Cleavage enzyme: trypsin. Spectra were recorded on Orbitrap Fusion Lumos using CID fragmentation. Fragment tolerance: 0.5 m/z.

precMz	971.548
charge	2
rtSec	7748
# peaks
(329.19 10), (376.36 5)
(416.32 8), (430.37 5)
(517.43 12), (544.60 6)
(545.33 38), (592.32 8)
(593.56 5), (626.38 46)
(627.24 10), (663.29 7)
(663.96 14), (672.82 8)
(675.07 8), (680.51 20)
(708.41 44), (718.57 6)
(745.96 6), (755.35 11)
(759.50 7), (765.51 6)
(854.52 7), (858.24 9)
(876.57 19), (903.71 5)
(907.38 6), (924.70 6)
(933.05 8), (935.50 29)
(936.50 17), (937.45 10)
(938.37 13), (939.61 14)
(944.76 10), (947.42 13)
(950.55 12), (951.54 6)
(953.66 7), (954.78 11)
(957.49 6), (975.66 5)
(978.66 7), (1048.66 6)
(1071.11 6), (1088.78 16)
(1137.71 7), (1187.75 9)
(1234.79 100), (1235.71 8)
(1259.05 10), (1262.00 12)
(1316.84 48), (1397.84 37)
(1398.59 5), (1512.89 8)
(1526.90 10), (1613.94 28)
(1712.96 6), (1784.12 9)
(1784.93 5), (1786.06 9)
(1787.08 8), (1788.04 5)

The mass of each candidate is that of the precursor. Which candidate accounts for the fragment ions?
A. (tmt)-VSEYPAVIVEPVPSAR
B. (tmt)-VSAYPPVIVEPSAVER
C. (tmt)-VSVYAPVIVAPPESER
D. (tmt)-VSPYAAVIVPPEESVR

(tmt)-VSEYPAVIVEPVPSAR, listed as A. Matched b and y ions stand at 19 for A, 4 for B, 4 for C and 4 for D.

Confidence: almost certain, 99%
Fragment ions:
  430.37 y4
  626.38 y6
  755.35 y7
  854.52 y8
  1137.71 y11
  1234.79 y12
  1397.84 y13
  1526.90 y14
  1613.94 y15
  329.19 b1
  416.32 b2
  545.33 b3
  708.41 b4
  876.57 b6
  975.66 b7
  1088.78 b8
  1187.75 b9
  1316.84 b10
  1512.89 b12
  950.55 y9-NH3
  1048.66 y10-H2O
  957.49 b7-H2O
  517.43 a3
  680.51 a4
  627.24 y6 M+1
  951.54 y9-NH3 M+1
  1235.71 y12 M+1